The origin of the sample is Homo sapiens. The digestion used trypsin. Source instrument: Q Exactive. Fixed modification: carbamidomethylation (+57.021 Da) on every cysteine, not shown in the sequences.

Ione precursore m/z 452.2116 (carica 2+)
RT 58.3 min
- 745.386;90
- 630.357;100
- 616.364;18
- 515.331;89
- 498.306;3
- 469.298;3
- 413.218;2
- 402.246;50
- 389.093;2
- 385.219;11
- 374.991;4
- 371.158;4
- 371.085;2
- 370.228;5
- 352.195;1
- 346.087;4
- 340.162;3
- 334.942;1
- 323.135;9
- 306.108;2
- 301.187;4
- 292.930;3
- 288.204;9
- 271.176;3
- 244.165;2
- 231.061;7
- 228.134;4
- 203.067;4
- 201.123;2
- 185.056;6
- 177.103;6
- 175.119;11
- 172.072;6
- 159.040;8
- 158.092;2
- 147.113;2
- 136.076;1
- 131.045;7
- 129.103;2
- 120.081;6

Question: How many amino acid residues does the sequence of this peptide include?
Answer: Number of residues: 7.

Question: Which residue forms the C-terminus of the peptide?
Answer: Arginine, R.

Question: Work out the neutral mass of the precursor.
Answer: Multiplying (m/z − 1.00728) by 2 gives a neutral mass of 902.409 Da.

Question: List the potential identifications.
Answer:
1. [Carbamyl]-DDDLNLR (0.90)

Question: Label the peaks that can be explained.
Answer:
- a1, 131.05
- y1-NH3, 158.09
- b1, 159.04
- y1, 175.12
- int. DD-CO, 203.07
- int. LN, 228.13
- int. DD, 231.06
- y2-NH3, 271.18
- y2, 288.20
- b3-H2O, 371.09
- y3-NH3, 385.22
- b3, 389.09
- y3, 402.25
- y4-NH3, 498.31
- y4, 515.33
- y5, 630.36
- y6, 745.39

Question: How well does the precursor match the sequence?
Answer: The expected m/z is 452.2120, making the error -0.8 ppm.